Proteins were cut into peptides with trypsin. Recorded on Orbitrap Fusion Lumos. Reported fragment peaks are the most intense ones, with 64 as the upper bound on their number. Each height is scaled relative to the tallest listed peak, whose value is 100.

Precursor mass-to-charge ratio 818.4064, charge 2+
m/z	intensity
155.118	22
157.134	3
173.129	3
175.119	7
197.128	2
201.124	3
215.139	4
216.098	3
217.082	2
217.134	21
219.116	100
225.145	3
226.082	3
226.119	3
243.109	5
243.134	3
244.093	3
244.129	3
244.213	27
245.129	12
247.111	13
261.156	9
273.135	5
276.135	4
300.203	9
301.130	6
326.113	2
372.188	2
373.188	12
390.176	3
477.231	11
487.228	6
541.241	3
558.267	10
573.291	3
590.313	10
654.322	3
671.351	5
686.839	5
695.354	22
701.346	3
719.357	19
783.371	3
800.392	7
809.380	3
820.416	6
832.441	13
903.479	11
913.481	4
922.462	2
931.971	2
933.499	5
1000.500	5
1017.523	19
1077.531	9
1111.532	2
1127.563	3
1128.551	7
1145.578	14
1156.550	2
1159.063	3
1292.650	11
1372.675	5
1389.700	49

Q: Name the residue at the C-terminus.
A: It is lysine (K).

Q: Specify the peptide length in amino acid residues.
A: A total of 14 residues.

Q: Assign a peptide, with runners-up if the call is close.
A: M[+15.9949]VPFQNAIELSENK
Match probability: 0.99

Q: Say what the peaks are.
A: 173.129: int. LS-CO, 197.128: int. VP, 201.124: int. LS, 215.139: int. IE-CO, 216.098: int. EN-CO, 217.082: int. SE, 217.134: int. PF-CO, 219.116: a2, 226.082: int. EN-H2O, 243.109: int. QN, 243.134: int. IE, 244.093: int. EN, 244.129: y2-NH3, 245.129: int. PF, 247.111: b2, 261.156: y2, 276.135: int. FQ, 372.188: y3-H2O, 373.188: int. PFQ, 390.176: int. FQN, 477.231: y4, 487.228: int. PFQN, 558.267: int. PFQNA, 573.291: y10(2+), 590.313: y5, 671.351: int. PFQNAI, 686.839: y12-NH3(2+), 695.354: y12(2+), 701.346: y6-H2O, 719.357: y6, 832.441: y7, 903.479: y8, 1000.500: y9-NH3, 1017.523: y9, 1127.563: y10-H2O, 1128.551: y10-NH3, 1145.578: y10, 1292.650: y11, 1372.675: y12-NH3, 1389.700: y12

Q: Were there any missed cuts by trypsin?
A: The peptide contains none.

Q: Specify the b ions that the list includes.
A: b2.

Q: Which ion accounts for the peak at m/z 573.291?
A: m/z 573.291 is labelled y10(2+), which refers to the last 10 residues (QNAIELSENK), charge 2+.